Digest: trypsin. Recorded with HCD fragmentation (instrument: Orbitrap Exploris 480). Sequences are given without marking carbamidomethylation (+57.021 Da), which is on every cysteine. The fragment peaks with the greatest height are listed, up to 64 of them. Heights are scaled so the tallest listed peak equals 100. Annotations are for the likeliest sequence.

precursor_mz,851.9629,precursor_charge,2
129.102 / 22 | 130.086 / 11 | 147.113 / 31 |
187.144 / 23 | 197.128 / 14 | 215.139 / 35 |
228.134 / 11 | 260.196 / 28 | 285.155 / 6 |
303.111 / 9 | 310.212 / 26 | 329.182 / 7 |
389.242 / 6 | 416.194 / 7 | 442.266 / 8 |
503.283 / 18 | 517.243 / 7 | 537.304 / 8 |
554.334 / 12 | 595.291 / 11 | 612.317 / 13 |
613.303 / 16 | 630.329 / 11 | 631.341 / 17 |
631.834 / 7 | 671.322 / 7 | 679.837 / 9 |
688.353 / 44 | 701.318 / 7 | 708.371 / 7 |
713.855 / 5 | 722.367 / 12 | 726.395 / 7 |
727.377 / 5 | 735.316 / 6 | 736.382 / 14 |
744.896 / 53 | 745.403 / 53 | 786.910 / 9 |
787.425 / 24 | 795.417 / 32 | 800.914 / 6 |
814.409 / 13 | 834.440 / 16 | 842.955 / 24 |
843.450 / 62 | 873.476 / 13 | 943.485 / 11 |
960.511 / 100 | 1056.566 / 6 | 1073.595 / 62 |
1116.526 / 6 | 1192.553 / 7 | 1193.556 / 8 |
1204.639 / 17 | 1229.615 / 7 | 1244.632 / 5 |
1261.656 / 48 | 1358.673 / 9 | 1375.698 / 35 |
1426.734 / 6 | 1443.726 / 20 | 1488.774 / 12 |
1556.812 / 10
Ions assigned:
147.113  y1 +K
260.196  y2 +I
389.242  y3 +E
503.283  y4 +N
873.476  y7 +QNK
960.511  y8 +S
1073.595  y9 +I
537.304  y9^2
1204.639  y10 +M
1261.656  y11 +G
1375.698  y12 +N
688.353  y12^2
1488.774  y13 +L
744.896  y13^2
795.417  y14^2 +T
215.139  b2 +LT
442.266  b4 +LN
630.329  b6 +GM
1443.726  b13
722.367  b13^2
1556.812  b14 +I
129.102  y1-H2O
130.086  y1-NH3
943.485  y8-NH3
1056.566  y9-NH3
1244.632  y11-NH3
1358.673  y12-NH3
679.837  y12-NH3^2
736.382  y13-NH3^2
786.910  y14-NH3^2
197.128  b2-H2O
310.212  b3-H2O
612.317  b6-H2O
613.303  b6-NH3
713.855  b13-NH3^2
187.144  a2
842.955  p-H2O^2
843.450  p-NH3^2
228.134  internal-LN
285.155  internal-LNG
303.111  internal-NGM
329.182  internal-TLN
416.194  internal-LNGM
745.403  y13^2 M+1
Best hit: LTLNGMISQNKNEIK
Conf.: confident
Alternatives: n/a
Elemental formula: C72H127N21O24S
Mass error: +1.7 ppm
Intensity explained: 84%
Bond coverage: 12 of 14
Observed mass: 1701.911 Da
Stretches of unproven order: Q9-K11